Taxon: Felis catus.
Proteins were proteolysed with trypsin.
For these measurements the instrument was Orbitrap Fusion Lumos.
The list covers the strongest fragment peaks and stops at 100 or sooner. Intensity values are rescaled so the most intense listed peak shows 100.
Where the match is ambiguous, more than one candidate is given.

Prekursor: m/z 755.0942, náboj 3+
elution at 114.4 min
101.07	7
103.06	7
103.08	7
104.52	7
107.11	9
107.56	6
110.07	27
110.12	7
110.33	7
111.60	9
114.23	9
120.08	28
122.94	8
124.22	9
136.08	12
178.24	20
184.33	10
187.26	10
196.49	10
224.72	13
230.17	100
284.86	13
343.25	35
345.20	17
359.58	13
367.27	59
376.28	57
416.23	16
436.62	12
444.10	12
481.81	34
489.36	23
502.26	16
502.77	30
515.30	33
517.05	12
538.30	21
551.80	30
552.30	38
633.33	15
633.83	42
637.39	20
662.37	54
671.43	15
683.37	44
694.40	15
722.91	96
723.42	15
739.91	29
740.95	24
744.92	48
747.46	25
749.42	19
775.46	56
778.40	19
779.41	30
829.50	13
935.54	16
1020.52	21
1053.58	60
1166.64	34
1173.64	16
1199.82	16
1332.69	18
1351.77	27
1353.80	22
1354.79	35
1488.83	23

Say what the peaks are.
{"376.28": "y1 +K(+229.16)", "367.27": "y2++ +K(+229.16)", "481.81": "y4++ +ND", "1488.83": "y9", "744.92": "y9++", "345.20": "b1 +(+229.16)-D", "416.23": "b2 +A", "515.30": "b3 +V", "662.37": "b4 +F", "775.46": "b5 +I", "747.46": "a5", "749.42": "parent-NH3+++", "120.08": "F immonium", "230.17": "cleaved tag"}

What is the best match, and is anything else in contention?
(+229.16)-DAVFIPAGWDNDK(+229.16)K(+229.16) [firm, 99%]

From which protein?
Dynein light intermediate chain (DYNC1LI1, A0ABI7WZB2), residues 319 to 332.

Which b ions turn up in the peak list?
b1, b2, b3, b4 and b5.

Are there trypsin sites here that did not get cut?
1 (after K13).

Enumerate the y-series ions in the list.
y1, y2, y4 and y9.